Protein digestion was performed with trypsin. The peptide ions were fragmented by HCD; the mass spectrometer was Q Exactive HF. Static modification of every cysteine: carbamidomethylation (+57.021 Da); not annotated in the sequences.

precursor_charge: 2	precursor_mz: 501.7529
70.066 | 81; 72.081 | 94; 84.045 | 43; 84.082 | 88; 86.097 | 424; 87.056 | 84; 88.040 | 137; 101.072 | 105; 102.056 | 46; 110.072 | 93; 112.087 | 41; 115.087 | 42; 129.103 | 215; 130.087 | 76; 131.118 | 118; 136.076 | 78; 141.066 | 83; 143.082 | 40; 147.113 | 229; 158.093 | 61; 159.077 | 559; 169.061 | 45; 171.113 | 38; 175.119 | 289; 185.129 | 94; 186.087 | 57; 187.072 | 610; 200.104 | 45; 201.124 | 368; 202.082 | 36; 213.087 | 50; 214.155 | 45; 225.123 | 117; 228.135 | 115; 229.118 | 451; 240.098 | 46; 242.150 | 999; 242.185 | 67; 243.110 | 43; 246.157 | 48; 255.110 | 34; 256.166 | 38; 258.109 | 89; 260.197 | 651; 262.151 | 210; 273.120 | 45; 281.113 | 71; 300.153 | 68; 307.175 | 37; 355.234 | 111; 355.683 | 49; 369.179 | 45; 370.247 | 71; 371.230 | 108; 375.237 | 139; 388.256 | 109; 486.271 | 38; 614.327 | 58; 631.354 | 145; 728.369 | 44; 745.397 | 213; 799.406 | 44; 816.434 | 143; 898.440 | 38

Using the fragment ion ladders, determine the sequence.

Precursor (2+) at m/z 501.7529: neutral mass 1001.491 Da.

y ladder as read from the C-terminus, with water plus a proton (19.018) as the base:
y1 175.119: +156.101 = R
y2 262.151: +87.032 = S
y3 375.237: +113.086 = L/I
y5 631.354: +256.117 = maybe Q + Q
y6 745.397: +114.043 = N
y7 816.434: +71.037 = A
Subtracting the last y ion from MH+: 186.06 = a gap (could be W, or A + D, or E + G, in either order)

Start at 1.007 (a proton) and follow the b series from the N-terminus:
b(n) 187.072: +186.065 = a gap (could be W, or A + D, or E + G, in either order)
b(n) 258.109: +71.037 = A

These steps get as far as [186.065 Da]AN[256.117 Da]LSR, leaving the gaps open. Each L may be isoleucine.

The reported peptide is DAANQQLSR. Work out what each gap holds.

Gap 186.065 -> DA (186.064)
Gap 256.117 -> QQ (256.117)
Whole peptide: calculated 1001.489 Da, measured 1001.491.

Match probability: 99%
Peak identities: 84.045 is imm(Q-17) | 86.097 is imm(L/I) | 87.056 is imm(N) | 88.040 is a1 | 101.072 is imm(Q) | 112.087 is imm(R-17) | 158.093 is y1-17 | 159.077 is a2 | 169.061 is b2-18 | 175.119 is y1 | 187.072 is b2 | 240.098 is b3-18 | 258.109 is b3 | 262.151 is y2 | 307.175 is y5-18^2+ | 375.237 is y3 | 486.271 is y4-17 | 614.327 is y5-17 | 631.354 is y5 | 728.369 is y6-17 | 745.397 is y6 | 799.406 is y7-17 | 816.434 is y7